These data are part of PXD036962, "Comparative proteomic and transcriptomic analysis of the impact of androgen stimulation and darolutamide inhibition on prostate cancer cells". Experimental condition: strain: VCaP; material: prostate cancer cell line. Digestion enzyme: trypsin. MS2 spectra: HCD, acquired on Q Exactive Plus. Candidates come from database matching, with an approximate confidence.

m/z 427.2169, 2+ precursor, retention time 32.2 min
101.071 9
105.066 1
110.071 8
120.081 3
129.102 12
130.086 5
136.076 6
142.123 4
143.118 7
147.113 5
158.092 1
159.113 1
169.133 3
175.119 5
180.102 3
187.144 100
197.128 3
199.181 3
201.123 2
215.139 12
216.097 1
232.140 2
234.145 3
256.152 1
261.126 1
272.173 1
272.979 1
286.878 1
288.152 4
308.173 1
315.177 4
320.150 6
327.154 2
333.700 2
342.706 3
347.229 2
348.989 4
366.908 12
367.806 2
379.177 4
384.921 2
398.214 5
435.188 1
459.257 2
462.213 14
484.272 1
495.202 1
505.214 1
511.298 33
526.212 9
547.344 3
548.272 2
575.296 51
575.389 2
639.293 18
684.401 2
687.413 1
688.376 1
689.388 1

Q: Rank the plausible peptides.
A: TILM[Oxidation]M[Oxidation]GR, 0.99

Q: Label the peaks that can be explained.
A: 158.092 (y1-NH3) | 175.119 (y1) | 187.144 (a2) | 197.128 (b2-H2O) | 215.139 (b2) | 232.140 (y2) | 288.152 (y5-CH4SO 2+) | 315.177 (y3-CH4SO) | 320.150 (y5 2+) | 379.177 (y3) | 462.213 (y4-CH4SO) | 526.212 (y4) | 575.296 (y5-CH4SO) | 639.293 (y5)